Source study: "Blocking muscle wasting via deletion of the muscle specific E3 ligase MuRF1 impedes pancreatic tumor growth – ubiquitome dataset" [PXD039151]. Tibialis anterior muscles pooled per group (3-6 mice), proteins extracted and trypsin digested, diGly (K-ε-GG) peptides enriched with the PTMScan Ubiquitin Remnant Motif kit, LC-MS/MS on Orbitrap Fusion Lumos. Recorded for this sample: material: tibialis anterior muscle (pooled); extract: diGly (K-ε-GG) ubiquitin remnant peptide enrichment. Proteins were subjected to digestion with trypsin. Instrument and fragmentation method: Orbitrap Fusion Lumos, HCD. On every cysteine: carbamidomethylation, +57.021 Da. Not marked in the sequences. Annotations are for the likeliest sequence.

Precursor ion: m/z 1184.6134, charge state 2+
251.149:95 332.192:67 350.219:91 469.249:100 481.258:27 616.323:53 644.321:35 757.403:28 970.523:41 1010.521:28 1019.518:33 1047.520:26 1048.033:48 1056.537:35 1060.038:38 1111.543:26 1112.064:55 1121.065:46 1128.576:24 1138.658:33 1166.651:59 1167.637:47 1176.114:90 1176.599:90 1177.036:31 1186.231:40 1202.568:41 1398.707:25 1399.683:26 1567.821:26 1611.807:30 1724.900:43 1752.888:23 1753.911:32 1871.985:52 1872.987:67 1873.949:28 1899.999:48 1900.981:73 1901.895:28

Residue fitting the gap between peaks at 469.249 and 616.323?
Taking the difference yields 147.074, in agreement with phenylalanine (F), residue mass 147.068.

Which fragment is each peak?
469.249 -> y4 | 251.149 -> b2 | 350.219 -> b3 | 1176.114 -> p-NH3++ | 1872.987 -> a16 isotope | 332.192 -> y3 | 1166.651 -> b10 | 616.323 -> y5 | 1871.985 -> a16 | 1899.999 -> b16 | 1724.900 -> y15 | 1202.568 -> y10 | 970.523 -> b8 | 644.321 -> b5 | 1138.658 -> a10 | 1611.807 -> y14 | 1010.521 -> b17-NH3++ | 757.403 -> b6 | 481.258 -> b4 | 1047.520 -> b18++ | 1111.543 -> b19++ | 1398.707 -> y12 | 1752.888 -> b15

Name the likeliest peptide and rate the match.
{"LHVMYIGRPVPAMTWFHGQK": "very strong"}

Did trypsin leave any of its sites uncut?
Missed sites: 0.

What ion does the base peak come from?
m/z 469.249 is identified as y4, representing the last 4 residues (HGQK), charge 1+.

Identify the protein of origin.
Titin (Ttn, A2ASS6), residues 32437 to 32456.